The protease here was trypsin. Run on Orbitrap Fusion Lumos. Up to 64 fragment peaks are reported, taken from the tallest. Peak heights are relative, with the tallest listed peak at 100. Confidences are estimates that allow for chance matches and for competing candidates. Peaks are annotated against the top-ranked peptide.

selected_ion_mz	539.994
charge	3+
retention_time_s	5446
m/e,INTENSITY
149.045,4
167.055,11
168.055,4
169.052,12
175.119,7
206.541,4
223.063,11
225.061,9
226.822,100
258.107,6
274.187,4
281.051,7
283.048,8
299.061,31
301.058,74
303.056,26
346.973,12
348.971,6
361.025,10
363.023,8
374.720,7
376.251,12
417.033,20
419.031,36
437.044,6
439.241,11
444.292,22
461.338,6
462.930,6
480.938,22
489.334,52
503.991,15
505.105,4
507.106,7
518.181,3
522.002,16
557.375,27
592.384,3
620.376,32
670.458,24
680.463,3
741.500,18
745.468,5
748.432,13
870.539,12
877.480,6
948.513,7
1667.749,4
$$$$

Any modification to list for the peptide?
Yes, the peptide is modified: a TMTpro tag on the N-terminus.

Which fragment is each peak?
* 175.119 = y1
* 274.187 = y2
* 444.292 = y4
* 557.375 = y5
* 670.458 = y6
* 741.500 = y7
* 870.539 = y8
* 376.251 = b1
* 489.334 = b2
* 620.376 = b3
* 748.432 = b4
* 877.480 = b5
* 948.513 = b6
* 461.338 = a2
* 592.384 = a3

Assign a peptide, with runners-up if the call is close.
{"(+304.21)-ALMQEALLAVVR": "99%"}

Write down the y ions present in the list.
y1, y2, y4, y5, y6, y7 and y8.

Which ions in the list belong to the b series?
b1, b2, b3, b4, b5 and b6.